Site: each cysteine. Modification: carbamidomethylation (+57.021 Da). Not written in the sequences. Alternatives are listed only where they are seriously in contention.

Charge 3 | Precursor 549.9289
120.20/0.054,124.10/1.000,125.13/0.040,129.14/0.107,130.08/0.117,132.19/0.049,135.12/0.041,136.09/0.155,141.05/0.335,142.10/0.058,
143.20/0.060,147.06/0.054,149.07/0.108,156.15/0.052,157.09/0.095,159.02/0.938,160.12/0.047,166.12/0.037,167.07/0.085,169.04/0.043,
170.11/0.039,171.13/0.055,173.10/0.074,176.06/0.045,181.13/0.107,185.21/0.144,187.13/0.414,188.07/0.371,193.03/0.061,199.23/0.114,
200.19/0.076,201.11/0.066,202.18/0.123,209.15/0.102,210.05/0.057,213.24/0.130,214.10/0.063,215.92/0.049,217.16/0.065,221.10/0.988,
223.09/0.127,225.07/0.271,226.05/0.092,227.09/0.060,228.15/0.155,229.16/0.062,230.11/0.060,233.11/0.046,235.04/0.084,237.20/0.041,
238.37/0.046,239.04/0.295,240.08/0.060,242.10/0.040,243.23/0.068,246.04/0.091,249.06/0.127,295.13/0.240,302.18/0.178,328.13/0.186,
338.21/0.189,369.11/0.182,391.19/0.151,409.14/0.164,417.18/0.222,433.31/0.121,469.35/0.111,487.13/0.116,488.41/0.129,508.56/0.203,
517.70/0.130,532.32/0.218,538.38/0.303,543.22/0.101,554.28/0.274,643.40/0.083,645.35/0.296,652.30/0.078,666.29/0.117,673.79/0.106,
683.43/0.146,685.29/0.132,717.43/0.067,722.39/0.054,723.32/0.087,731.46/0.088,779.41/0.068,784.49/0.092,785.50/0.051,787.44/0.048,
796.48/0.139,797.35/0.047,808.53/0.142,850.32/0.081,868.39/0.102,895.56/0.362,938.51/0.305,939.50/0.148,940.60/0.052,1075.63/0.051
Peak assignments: 417.18 -> y3 +LER, 209.15 -> y3^2, 554.28 -> y4 +H, 683.43 -> y5 +E, 796.48 -> y6 +I, 938.51 -> y8 +AA, 1075.63 -> y9 +H, 538.38 -> y9^2, 673.79 -> y12^2 +AAE, 731.46 -> y13^2 +D, 187.13 -> b2 +DA, 302.18 -> b3 +D, 391.19 -> b8^2, 157.09 -> y1-H2O, 666.29 -> y5-NH3, 779.41 -> y6-NH3, 169.04 -> b2-H2O, 159.02 -> a2, 797.35 -> y6 13C, 939.50 -> y8 13C
Potential peptides:
- DADAAEHAAIEHLER (confidence 0.99)
PTMs: none; Formula: C68H106N22O26; Calculated mass: 1646.7649 Da; Backbone bonds with an ion: 9 of 14; From protein: GntR family transcriptional regulator (MSMEI_3867, I7FFX7); Protein positions: 192-206; Protein's organism: Mycolicibacterium smegmatis

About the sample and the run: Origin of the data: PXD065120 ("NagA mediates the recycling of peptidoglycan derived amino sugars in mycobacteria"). In terms of species, the sample is from Mycolicibacterium smegmatis. Sample details: material: whole cells; medium: Middlebrook 7H9; time: mid-exponential phase (OD600 0.8); genotype: nagA deletion mutant. Digestion of the proteins employed trypsin. Measurements were performed with Orbitrap Fusion as the instrument. Fragment m/z values are accurate only to about 0.5.